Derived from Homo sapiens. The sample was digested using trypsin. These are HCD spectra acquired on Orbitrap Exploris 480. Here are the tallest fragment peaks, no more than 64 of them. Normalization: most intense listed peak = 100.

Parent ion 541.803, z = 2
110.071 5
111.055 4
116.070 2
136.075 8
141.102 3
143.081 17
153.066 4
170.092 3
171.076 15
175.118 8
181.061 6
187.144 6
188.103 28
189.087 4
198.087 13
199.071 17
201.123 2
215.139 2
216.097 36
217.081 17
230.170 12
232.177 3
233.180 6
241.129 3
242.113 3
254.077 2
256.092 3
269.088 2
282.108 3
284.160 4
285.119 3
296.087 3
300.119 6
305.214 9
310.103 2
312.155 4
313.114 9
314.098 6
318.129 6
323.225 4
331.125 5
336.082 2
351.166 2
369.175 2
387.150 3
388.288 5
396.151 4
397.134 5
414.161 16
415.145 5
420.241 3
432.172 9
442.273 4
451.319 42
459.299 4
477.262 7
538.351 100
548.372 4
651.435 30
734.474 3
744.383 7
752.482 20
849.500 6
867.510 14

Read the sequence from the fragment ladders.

The uncharged mass of the precursor at m/z 541.803 (2+) is 1081.591 Da.

From the C-terminus, the y series, with water plus one proton (19.018) as its origin:
y1 451.319: +432.301 = K(+304.21)
y2 538.351: +87.032 = S
y3 651.435: +113.084 = L/I
y4 752.482: +101.047 = T
y5 867.510: +115.028 = D
Last y ion to whole peptide (MH+): 215.09 = a mass that would fit N + T, or Q + S

The b series is read from the N-terminus and starts from a proton (1.007):
b2 216.097: +215.090 = a mass that would fit N + T, or Q + S
b3 331.125: +115.028 = D
b4 432.172: +101.047 = T
Taking water and the last b ion from MH+ leaves 632.42 = a gap, not read here

Together the steps give [gap 215.090]DTLSK(+304.21), with each open stretch written as its mass. Mass does not tell L from I, so L stands for either.

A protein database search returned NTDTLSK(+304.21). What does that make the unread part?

215.090 Da is NT, whose residues add up to 215.091.
Peptide mass: 1081.594 Da (calculated).

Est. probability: 99%
Peak annotations: 187.144 is internal-TL-CO | 188.103 is a2 | 189.087 is internal-TD-CO | 198.087 is b2-H2O | 199.071 is b2-NH3 | 201.123 is internal-LS | 215.139 is internal-TL | 216.097 is b2 | 217.081 is internal-TD | 300.119 is internal-TDT-H2O | 305.214 is intact tag | 313.114 is b3-H2O | 314.098 is b3-NH3 | 318.129 is internal-TDT | 331.125 is b3 | 414.161 is b4-H2O | 415.145 is b4-NH3 | 432.172 is b4 | 451.319 is y1 | 538.351 is y2 | 651.435 is y3 | 734.474 is y4-H2O | 752.482 is y4 | 849.500 is y5-H2O | 867.510 is y5